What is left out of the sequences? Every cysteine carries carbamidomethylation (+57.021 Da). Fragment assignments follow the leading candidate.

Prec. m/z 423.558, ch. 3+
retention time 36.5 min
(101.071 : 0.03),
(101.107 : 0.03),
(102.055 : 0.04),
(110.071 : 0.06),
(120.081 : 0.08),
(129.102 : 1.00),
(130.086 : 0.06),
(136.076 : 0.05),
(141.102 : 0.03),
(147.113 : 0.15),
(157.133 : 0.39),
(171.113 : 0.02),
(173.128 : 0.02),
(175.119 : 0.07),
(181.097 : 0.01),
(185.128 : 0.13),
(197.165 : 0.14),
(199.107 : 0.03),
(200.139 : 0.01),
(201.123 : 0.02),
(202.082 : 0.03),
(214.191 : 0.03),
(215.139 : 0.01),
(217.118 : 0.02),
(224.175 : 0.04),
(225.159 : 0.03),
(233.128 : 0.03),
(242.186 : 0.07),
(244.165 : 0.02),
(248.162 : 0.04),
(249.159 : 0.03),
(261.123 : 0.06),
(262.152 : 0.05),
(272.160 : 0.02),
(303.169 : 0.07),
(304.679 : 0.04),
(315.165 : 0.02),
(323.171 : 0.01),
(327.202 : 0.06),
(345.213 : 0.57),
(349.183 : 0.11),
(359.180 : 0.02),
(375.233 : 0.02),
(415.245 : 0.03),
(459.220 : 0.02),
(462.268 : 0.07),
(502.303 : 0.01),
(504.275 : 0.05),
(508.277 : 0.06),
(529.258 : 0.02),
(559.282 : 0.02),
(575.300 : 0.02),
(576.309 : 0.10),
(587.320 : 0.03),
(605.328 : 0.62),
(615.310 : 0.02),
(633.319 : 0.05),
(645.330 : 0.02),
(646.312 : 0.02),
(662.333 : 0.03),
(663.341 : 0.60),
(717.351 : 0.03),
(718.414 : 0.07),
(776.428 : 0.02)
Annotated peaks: 175.119 -> y1 | 262.152 -> y2 | 375.233 -> y3 | 504.275 -> y4 | 633.319 -> y5 | 615.310 -> y5-H2O | 101.071 -> imm Q | 101.107 -> imm K | 102.055 -> imm E | 110.071 -> imm H
ID: HKQELEELSR
Probability: 90%
Modifications: none
Formula: C53H89N17O19
Explained intensity: 7%
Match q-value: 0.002
Protein: Protein orai-3 (Orai3, Q6P8G8)
Taxon: Mus musculus
Residues the ladder does not order: H1-L5
Apparently also in the isolation window: KIPYPTK/2 at m/z 423.76, with 147.113 -> y1 | 242.186 -> b2 | 248.162 -> y2 | 345.213 -> y3 | 502.303 -> b4 | 508.277 -> y4 | 605.328 -> y5 | 718.414 -> y6

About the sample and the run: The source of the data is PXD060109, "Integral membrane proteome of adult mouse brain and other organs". This sample is of Mus musculus origin. Conditions of this sample: genotype: wild type; material: lung; extract: integral membrane fraction (carbonate-extracted); time: adult. Enzymatic digestion was performed using trypsin.